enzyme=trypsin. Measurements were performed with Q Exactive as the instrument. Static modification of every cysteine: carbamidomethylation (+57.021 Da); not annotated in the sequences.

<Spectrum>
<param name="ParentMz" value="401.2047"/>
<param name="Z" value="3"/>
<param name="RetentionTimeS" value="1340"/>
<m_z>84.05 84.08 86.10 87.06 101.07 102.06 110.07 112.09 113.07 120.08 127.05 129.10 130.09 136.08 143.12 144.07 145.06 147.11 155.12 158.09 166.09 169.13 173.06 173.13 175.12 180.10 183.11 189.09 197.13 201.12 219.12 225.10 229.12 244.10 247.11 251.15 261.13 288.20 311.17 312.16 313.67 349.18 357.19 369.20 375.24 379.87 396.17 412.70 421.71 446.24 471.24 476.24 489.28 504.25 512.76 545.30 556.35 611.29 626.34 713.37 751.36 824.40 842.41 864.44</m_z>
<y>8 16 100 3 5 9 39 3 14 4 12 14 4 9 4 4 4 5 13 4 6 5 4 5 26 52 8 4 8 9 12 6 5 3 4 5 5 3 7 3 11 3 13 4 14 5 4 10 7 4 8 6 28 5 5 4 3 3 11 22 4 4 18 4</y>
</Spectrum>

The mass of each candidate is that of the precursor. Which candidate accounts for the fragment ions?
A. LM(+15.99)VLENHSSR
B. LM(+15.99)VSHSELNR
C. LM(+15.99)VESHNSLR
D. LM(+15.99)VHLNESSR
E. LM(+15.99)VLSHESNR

Select C (LM(+15.99)VESHNSLR). For the b and y ions, the match counts are 6 for A, 5 for B, 12 for C, 6 for D and 6 for E.

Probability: 0.99
Peak labels: 84.05 = Imm-E-H2O; 86.10 = Imm-L/I; 87.06 = Imm-N; 102.06 = Imm-E; 110.07 = Imm-H; 112.09 = Imm-R-NH3; 158.09 = y1-NH3; 173.13 = internal SL-CO; 175.12 = y1; 183.11 = internal SL-H2O; 197.13 = b2-CH4SO; 201.12 = internal SL; 219.12 = internal M(+15.99)V-CO; 225.10 = internal SH; 229.12 = internal VE; 247.11 = internal M(+15.99)V; 261.13 = b2; 288.20 = y2; 313.67 = y5++; 357.19 = y6++; 375.24 = y3; 379.87 = precursor-CH4SO+++; 412.70 = y7-H2O++; 421.71 = y7++; 471.24 = y8++; 489.28 = y4; 626.34 = y5; 713.37 = y6; 824.40 = y7-H2O; 842.41 = y7